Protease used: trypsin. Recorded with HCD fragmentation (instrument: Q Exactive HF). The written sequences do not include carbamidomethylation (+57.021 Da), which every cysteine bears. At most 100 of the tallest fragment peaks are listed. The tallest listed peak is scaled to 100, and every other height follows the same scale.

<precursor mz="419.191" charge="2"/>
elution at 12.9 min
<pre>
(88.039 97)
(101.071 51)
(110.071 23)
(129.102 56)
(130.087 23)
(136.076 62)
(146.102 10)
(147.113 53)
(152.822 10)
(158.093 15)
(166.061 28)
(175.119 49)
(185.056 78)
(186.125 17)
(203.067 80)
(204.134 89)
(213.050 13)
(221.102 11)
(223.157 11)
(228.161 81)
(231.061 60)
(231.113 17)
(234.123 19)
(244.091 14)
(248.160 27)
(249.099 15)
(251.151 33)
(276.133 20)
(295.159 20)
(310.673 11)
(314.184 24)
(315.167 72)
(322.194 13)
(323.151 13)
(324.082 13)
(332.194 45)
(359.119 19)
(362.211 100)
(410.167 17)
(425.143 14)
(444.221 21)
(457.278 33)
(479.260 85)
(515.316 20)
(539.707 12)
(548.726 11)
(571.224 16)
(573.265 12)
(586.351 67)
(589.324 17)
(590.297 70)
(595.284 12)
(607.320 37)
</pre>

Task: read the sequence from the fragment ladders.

Neutral precursor mass: 836.367 Da, from m/z 419.191 at charge 2+.

Take water plus a proton (19.018) as the start and read the y series from the C-terminus:
y1 147.113: +128.095 = K
y2 204.134: +57.021 = G
y3 332.194: +128.060 = Q
y4 479.260: +147.066 = F
y5 607.320: +128.060 = Q
MH+ exceeds the last y ion by 230.05, corresponding to tentatively D + D

Series: b; read from: N-terminus; start: a proton (1.007):
b2 231.061: +230.054 = tentatively D + D
b3 359.119: +128.058 = Q

Together the steps give (230.054 Da)QFQGK, with each open stretch written as its mass.

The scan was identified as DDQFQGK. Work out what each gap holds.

- DD: calculated 230.054, observed 230.054
Peptide mass: 836.366 Da (calculated).

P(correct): 0.99
Marked peaks:
- 88.04: a1
- 101.07: immonium Q
- 129.10: y1-H2O
- 130.09: y1-NH3
- 147.11: y1
- 186.13: y2-H2O
- 203.07: a2
- 204.13: y2
- 213.05: b2-H2O
- 231.06: b2
- 244.09: internal DQ
- 276.13: internal QF
- 314.18: y3-H2O
- 315.17: y3-NH3
- 332.19: y3
- 359.12: b3
- 479.26: y4
- 590.30: y5-NH3
- 607.32: y5